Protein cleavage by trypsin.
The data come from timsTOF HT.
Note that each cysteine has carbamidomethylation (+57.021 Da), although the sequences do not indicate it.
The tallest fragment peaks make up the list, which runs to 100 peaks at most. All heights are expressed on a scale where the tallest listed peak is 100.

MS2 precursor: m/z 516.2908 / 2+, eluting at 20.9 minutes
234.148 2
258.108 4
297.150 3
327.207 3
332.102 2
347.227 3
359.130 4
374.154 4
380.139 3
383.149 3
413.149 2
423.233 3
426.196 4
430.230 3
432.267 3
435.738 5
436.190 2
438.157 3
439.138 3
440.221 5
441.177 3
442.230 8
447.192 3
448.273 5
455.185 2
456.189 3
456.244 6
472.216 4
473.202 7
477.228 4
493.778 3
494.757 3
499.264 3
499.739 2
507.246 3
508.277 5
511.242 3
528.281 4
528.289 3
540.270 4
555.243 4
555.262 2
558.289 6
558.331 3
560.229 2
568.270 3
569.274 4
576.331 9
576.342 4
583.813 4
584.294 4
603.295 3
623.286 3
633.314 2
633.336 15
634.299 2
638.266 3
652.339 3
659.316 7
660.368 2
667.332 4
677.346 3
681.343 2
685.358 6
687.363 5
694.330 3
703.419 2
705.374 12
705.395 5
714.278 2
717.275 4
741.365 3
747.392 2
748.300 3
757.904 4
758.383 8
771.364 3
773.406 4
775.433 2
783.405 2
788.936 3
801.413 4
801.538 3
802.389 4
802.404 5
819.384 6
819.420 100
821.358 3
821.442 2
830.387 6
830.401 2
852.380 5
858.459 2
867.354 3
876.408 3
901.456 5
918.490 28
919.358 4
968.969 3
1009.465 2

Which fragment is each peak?
y2 (234.15), y3 (347.23), y4 (448.27), y5 (576.33), y6 (705.37), y7 (819.42), y8 (918.49), b3 (327.21), b4 (456.24), b5 (584.29), b6 (685.36), y5-H2O (558.33), y6-H2O (687.36), y7-H2O (801.41), y7-NH3 (802.39), y8-NH3 (901.46), b6-H2O (667.33), internal EQ (258.11), internal QTIS (430.23)

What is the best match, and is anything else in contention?
IVNEQTISK [confident]

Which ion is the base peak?
The peak at m/z 819.420 comes from y7, that is, the last 7 residues (NEQTISK), charge 1+.

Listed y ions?
y2, y3, y4, y5, y6, y7 and y8.

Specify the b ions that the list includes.
b3, b4, b5 and b6.